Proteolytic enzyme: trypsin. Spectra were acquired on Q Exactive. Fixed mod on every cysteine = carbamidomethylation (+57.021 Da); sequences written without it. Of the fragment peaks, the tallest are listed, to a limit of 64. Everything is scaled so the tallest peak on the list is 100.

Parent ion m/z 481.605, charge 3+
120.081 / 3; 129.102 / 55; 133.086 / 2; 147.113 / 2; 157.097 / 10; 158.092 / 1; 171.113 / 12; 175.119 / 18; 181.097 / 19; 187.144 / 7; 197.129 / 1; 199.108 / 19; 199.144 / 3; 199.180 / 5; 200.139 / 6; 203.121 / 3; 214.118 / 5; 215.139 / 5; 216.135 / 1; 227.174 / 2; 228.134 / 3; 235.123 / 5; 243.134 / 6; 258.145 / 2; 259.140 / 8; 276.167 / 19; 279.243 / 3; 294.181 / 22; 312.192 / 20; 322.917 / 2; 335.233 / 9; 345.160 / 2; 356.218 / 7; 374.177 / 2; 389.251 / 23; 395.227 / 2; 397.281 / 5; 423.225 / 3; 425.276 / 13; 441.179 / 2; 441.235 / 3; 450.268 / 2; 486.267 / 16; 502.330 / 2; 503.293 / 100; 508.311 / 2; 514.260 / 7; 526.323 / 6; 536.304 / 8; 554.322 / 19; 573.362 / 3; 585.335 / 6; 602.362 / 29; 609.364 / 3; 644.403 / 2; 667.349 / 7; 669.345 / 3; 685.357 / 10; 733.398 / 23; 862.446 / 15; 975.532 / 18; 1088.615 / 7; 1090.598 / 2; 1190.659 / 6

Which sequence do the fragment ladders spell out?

The uncharged mass of the precursor at m/z 481.605 (3+) is 1441.793 Da.

y series | from C-terminus | start H2O + H+ (19.018):
y1 175.119: +156.101 = R
y2 276.167: +101.048 = T
y3 389.251: +113.084 = L/I
y4 503.293: +114.042 = N
y5 602.362: +99.069 = V
y6 733.398: +131.036 = M
y7 862.446: +129.048 = E
y8 975.532: +113.086 = L/I
y9 1088.615: +113.083 = L/I
Interval from the last y ion to the full peptide (MH+): 354.19 = a stretch that the mass alone does not identify

Reading, N- to C-terminus: <gap 354.19>LLEMVNLTR (unresolved stretches are given as masses). L stands for leucine or isoleucine, which have the same mass.

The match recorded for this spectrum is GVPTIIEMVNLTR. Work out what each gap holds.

GVPT weighs 354.190, for the gap of 354.19.
Whole peptide: calculated 1441.796 Da, measured 1441.793.

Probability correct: 0.99
Ion assignments: 129.102: a2, 157.097: b2, 158.092: y1-NH3, 171.113: internal PT-CO, 175.119: y1, 181.097: internal PT-H2O, 187.144: internal TI-CO, 197.129: internal VP, 199.108: internal PT, 199.180: internal II-CO, 200.139: internal NL-CO, 214.118: internal VN, 215.139: internal TI, 227.174: internal II, 228.134: internal NL, 243.134: internal IE, 259.140: y2-NH3, 276.167: y2, 294.181: internal PTI-H2O, 312.192: internal PTI, 345.160: internal MVN, 356.218: internal IIE, 374.177: internal IEM, 389.251: y3, 425.276: internal PTII, 450.268: b5-H2O, 486.267: y4-NH3, 503.293: y4, 554.322: internal PTIIE, 585.335: y5-NH3, 602.362: y5, 685.357: internal PTIIEM, 733.398: y6, 862.446: y7, 975.532: y8, 1088.615: y9